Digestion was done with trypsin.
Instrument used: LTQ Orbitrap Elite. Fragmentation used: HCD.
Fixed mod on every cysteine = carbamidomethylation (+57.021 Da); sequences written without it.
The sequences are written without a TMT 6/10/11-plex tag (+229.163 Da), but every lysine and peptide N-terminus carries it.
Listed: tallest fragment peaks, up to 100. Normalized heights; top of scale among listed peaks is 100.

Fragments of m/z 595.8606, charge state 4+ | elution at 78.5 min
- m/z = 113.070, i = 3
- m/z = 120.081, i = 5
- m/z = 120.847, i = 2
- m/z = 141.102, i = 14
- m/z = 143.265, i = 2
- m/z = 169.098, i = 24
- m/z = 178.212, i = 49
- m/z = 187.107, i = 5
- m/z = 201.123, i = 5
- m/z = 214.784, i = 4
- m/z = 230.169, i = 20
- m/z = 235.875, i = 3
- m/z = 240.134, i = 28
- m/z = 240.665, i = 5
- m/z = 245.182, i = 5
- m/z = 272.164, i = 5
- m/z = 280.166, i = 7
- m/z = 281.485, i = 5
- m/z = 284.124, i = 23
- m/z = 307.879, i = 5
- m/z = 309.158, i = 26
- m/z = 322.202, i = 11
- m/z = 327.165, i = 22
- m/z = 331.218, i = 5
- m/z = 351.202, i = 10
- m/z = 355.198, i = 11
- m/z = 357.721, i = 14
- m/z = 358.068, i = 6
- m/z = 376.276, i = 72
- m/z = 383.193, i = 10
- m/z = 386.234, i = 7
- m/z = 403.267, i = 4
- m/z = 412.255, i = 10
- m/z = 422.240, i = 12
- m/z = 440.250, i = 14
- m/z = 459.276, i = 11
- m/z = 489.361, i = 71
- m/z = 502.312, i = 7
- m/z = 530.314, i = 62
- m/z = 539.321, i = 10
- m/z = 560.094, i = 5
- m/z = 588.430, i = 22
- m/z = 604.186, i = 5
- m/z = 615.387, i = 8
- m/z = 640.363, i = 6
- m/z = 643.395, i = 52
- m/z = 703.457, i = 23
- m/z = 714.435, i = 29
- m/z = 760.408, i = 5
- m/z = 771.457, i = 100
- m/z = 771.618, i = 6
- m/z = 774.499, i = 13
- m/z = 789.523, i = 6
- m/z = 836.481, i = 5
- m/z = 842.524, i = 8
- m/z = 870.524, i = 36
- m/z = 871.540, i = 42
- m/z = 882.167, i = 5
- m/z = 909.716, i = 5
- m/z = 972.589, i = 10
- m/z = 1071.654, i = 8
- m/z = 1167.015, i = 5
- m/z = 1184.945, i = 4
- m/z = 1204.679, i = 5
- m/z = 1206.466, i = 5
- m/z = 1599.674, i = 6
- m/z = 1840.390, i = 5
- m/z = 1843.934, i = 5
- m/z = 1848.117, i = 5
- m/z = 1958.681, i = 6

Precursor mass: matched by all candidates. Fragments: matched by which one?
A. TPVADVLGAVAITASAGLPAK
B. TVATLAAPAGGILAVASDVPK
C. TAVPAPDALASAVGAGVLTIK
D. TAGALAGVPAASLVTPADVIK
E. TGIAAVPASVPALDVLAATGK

(D)
b and y ions matched: 2 for A, 2 for B, 4 for C, 16 for D and 5 for E.

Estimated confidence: near certain, 99%
Peak annotations:
m/z 771.457: b7
m/z 376.276: y1
m/z 489.361: y2
m/z 530.314: b4
m/z 643.395: b5
m/z 871.540: y6
m/z 870.524: b8
m/z 714.435: b6
m/z 240.134: internal PAA
m/z 169.098: internal PA
m/z 703.457: y4
m/z 284.124: internal PAD
m/z 327.165: internal PAAS
m/z 588.430: y3
m/z 230.169: tag ion
m/z 440.250: internal PAASL
m/z 141.102: internal PA-CO
m/z 774.499: y5
m/z 459.276: b3
m/z 972.589: y7
m/z 539.321: internal PAASLV
m/z 383.193: internal PADV
m/z 1071.654: y8
m/z 245.182: y2^2
m/z 201.123: internal SL
m/z 331.218: b1